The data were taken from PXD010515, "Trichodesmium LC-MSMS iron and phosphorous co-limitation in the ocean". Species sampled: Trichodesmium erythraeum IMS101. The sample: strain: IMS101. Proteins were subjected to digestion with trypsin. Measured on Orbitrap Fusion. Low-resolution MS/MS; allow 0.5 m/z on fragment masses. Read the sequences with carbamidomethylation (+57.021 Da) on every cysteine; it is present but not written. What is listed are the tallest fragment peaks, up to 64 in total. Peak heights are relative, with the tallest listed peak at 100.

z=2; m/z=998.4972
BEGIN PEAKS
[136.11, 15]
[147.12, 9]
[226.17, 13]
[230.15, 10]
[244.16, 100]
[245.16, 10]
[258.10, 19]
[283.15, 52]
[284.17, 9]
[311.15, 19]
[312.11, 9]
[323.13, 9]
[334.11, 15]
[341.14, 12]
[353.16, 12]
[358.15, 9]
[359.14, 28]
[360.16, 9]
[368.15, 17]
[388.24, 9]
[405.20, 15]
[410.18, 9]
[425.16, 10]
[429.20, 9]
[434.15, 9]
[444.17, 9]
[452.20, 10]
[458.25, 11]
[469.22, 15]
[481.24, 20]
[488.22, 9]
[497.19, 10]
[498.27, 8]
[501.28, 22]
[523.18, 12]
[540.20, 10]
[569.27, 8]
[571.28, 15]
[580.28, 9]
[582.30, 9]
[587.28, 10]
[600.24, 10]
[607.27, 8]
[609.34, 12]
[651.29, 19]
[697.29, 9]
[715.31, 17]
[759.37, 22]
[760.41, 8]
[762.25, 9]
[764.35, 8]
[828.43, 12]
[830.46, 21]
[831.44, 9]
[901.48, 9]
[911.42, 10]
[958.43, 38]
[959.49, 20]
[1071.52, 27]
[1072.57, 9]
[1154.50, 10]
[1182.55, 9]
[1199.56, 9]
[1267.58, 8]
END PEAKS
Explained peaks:
y1 147.12
y2-H2O 226.17
y2 244.16
a2 283.15
b2 311.15
y3-H2O 341.14
y3 359.14
y3 isotope 360.16
b3 368.15
y4 458.25
a4 469.22
b4 497.19
a5 540.20
y5 571.28
y12^2 600.24
b6-H2O 651.29
y7 759.37
y7 isotope 760.41
y8 830.46
y8 isotope 831.44
y9 901.48
y10 958.43
y10 isotope 959.49
y11 1071.52
y11 isotope 1072.57
y12-NH3 1182.55
y12 1199.56
Proposed peptide: YFGEATQQLGAAGMLVDPK
Confidence in the match: very strong
Competing matches: none in contention
Modifications: none; Formula: C89H138N22O28S; Calculated monoisotopic mass: 1994.9772 Da; Explained intensity: 57%; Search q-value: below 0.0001; Protein match: Glucose-6-phosphate 1-dehydrogenase (zwf, Q118F3); Position in protein: 141-159; Organism: Trichodesmium erythraeum